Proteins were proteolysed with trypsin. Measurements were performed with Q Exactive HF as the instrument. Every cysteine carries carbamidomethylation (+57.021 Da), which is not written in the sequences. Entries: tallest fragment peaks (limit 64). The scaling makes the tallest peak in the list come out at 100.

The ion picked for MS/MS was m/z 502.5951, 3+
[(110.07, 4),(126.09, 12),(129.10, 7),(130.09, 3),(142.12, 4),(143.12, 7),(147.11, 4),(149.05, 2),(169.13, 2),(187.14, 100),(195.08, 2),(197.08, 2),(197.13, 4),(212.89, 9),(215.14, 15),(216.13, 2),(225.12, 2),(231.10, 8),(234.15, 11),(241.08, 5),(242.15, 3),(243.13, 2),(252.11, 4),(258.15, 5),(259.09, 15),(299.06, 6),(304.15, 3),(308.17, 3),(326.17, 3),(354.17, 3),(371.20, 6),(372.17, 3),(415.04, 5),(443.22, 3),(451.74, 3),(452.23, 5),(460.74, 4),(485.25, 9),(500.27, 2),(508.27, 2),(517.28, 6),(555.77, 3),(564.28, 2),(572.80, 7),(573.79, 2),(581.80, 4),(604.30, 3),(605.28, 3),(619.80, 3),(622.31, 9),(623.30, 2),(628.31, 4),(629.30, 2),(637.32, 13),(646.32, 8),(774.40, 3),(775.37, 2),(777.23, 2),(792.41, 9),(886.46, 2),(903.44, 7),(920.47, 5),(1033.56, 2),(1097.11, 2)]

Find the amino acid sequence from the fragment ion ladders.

The precursor is at m/z 502.5951, its charge is 3+, and its neutral mass is 1504.763 Da.

The y series goes from the C-terminus, and its starting value is water plus a proton (19.018):
y1 147.11: +128.09 = K
y2 234.15: +87.04 = S
y3 371.20: +137.05 = H
y4 485.25: +114.05 = N
y5 622.31: +137.06 = H
y(n) 792.41: +170.10 = maybe A + V, or G + L/I; order not shown
y(n) 920.47: +128.06 = Q
y(n) 1033.56: +113.09 = L/I
Going from the last y ion to the whole peptide (MH+): 472.21 = an open gap

Putting the steps together: [472.21 Da]LQ[170.10 Da]HNHSK. This is not a full sequence. L stands for leucine or isoleucine, which have the same mass.

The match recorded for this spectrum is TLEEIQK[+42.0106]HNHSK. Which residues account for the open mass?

- TLEE: calculated 472.217, observed 472.21
- K[+42.0106]: calculated 170.106, observed 170.10
Calculated mass 1504.763 Da; observed 1504.763 Da.

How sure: 0.99
Annotation:
y1 +K: 147.11
y2 +S: 234.15
y3 +H: 371.20
y4 +N: 485.25
y5 +H: 622.31
y6 +K[+42.0106]: 792.41
y7 +Q: 920.47
y7^2: 460.74
y8 +I: 1033.56
y8^2: 517.28
y9^2 +E: 581.80
y10^2 +E: 646.32
b2 +TL: 215.14
y1-H2O: 129.10
y1-NH3: 130.09
y2-H2O: 216.13
y5-H2O: 604.30
y5-NH3: 605.28
y6-H2O: 774.40
y7-NH3: 903.44
y7-H2O^2: 451.74
y7-NH3^2: 452.23
y8-H2O^2: 508.27
y9-H2O^2: 572.80
y10-H2O^2: 637.32
b2-H2O: 197.13
b3-H2O: 326.17
b10-NH3^2: 628.31
a2: 187.14
internal-LE-H2O: 225.12
internal-EE-CO: 231.10
internal-EE-H2O: 241.08
internal-IQ: 242.15
internal-LE: 243.13
internal-HN: 252.11
internal-EE: 259.09
internal-K[+42.0106]H: 308.17
internal-LEE-H2O: 354.17
internal-LEE: 372.17
immonium H: 110.07
immonium K(ac)-NH3: 126.09
immonium K(ac): 143.12